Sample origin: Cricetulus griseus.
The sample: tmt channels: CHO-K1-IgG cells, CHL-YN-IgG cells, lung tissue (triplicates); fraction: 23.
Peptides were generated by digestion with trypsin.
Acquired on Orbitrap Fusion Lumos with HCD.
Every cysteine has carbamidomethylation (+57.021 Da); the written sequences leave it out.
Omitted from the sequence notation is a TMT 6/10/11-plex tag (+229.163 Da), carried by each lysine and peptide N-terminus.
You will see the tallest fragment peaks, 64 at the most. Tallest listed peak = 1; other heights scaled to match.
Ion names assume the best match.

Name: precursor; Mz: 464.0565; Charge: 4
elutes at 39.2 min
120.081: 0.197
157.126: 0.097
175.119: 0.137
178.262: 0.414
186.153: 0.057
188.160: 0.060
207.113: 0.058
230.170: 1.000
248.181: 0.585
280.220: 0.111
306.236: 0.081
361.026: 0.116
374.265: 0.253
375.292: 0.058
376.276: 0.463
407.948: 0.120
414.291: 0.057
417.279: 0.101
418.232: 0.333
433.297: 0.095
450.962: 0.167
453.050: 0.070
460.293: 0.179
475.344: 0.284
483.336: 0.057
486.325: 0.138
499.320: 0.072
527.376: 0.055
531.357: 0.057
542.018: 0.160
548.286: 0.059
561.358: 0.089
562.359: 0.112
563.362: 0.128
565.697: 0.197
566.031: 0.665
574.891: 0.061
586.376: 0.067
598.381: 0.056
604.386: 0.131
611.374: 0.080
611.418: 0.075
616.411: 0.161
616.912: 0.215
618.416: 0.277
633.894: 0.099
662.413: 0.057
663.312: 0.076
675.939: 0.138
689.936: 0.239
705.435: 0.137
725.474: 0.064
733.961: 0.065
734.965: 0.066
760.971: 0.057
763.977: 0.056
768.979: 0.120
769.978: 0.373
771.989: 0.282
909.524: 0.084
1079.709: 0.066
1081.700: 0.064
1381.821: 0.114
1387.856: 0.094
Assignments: y1+ +K at 376.28, y2+ +V at 475.34, y3+ +E at 604.39, y4+ +T at 705.44, y6+ +GF at 909.52, y7++ +K at 633.89, b4++ at 574.89, b5+++ +T at 417.28, b6++ +E at 689.94, b6+++ at 460.29, y3-H2O+ at 586.38, b5-H2O++ at 616.41, int. KGF at 562.36, imm. F at 120.08, whole tag at 230.17, b5-H2O++ 13C at 616.91
Proposed peptide: KKGFTEVK, 0.99
Elemental formula: C75[13C]16H153N15[15N]4O20
Calculated mass: 1852.1957 Da
Precursor error: +0.6 ppm
Explained intensity: 34%
Cleavages seen: 6 of 7
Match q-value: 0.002
Neutral mass: 1852.197 Da
Residues whose order the peaks leave open: G3-F4